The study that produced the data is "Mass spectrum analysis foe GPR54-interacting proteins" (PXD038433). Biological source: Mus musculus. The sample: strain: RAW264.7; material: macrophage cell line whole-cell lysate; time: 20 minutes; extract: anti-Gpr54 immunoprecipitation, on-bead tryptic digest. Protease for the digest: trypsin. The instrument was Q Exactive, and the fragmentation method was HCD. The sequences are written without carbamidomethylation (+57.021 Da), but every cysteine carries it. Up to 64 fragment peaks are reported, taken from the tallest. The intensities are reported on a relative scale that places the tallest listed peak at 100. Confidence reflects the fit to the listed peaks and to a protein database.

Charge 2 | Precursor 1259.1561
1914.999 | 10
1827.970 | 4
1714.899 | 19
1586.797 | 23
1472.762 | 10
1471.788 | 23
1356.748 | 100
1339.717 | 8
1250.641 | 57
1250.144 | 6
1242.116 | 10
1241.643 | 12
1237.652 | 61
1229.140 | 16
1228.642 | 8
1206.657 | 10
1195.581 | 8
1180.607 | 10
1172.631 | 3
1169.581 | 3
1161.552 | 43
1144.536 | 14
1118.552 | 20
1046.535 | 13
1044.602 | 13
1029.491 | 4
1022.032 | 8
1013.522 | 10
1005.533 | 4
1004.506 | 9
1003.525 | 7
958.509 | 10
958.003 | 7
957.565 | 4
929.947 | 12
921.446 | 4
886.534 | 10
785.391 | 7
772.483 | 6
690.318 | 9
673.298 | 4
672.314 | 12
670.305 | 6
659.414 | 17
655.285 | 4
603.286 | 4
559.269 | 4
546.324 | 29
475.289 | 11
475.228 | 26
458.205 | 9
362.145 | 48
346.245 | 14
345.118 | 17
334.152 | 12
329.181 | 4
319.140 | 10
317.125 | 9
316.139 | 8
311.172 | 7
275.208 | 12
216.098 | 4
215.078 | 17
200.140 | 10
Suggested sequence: [+43.0058]-NGFIQSLKDDPSQSANLLAEAKK
Conf.: fair, 80%
Could also be: anything else - speculative, 20%
Observed mass: 2516.298 Da
Peak identities:
200.140: AK internal
215.078: b2
216.098: QS internal
275.208: y2
311.172: IQS-H2O internal
329.181: IQS internal
334.152: a3
345.118: b3-NH3
346.245: y3
362.145: b3
458.205: b4-NH3
475.228: b4
475.289: y4
546.324: y5
603.286: b5
659.414: y6
672.314: b6-H2O
673.298: b6-NH3
690.318: b6
772.483: y7
785.391: b7-H2O
886.534: y8
921.446: b17-NH3++
929.947: b17++
957.565: y9
958.003: y18++
958.509: y18++ isotope
1013.522: y19-NH3++
1022.032: y19++
1029.491: b9-NH3
1044.602: y10
1046.535: b9
1144.536: b10-NH3
1161.552: b10
1180.607: y22++
1250.144: parent-H2O++
1250.641: parent-NH3++
1339.717: y13-NH3
1356.748: y13
1471.788: y14
1586.797: y15
1714.899: y16
1827.970: y17
1914.999: y18